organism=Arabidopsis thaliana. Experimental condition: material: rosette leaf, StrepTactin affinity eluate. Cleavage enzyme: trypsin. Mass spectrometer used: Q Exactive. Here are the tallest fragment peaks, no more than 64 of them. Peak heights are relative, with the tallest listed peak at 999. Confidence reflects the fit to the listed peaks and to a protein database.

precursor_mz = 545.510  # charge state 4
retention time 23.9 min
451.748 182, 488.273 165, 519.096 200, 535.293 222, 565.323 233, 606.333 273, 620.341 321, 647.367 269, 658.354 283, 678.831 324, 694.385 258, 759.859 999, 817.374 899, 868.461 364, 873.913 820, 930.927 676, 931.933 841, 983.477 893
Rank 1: IGFDLDYDEKDSSYN[+0.9840]RIK
Assignment confidence: high, 85%
Explained intensity: 51%
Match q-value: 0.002
Residues whose order the peaks leave open: I1-D4, Y7-K10, Y14-K18
Peak annotations: y5 694.385, y12++ 759.859, y13++ 817.374, y7 868.461, y14++ 873.913, y8 983.477